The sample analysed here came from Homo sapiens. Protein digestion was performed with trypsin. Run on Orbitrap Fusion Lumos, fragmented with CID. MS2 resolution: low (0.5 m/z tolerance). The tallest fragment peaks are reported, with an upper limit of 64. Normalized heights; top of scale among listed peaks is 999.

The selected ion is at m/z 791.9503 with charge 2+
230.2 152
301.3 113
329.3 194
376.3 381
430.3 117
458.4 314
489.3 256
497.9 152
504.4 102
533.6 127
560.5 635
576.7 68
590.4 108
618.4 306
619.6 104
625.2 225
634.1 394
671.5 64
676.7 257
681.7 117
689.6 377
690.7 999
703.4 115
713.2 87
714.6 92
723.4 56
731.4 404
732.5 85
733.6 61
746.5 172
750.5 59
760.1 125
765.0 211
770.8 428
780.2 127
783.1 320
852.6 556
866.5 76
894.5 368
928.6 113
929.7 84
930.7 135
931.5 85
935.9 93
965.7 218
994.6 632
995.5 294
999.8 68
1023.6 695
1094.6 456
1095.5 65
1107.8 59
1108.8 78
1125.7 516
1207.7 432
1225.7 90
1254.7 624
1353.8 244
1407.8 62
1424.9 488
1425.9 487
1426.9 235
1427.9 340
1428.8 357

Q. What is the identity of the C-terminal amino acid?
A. Residue: lysine (K).

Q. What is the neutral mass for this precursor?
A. The value is 1581.886 Da, the product of (m/z − 1.00728) and 2.

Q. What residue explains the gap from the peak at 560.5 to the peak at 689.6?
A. Observed 129.1, residue mass 129.0, matched to glutamate (E).

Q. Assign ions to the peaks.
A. y1 +K[TMT6plex] = 376.3; y2 +L = 489.3; y3 +A = 560.5; y4 +E = 689.6; y5 +Y = 852.6; y6 +L = 965.7; y7 +C[Carbamidomethyl] = 1125.7; y8 +E = 1254.7; b1 +[TMT6plex]-V = 329.3; b2 +E = 458.4; b3 +C[Carbamidomethyl] = 618.4; b4 +L = 731.4; b5 +Y = 894.5; b6 +E = 1023.6; b7 +A = 1094.6; b8 +L = 1207.7; y4-H2O = 671.5; y7-H2O = 1107.8; y7-NH3 = 1108.8; a1 = 301.3; a2 = 430.3; a3 = 590.4; a4 = 703.4; a5 = 866.5; prec-H2O(2+) = 783.1; b4 isotope = 732.5; b7 isotope = 1095.5

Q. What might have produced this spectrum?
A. [TMT6plex]-VEC[Carbamidomethyl]LYEALK[TMT6plex]
Estimated probability: 99%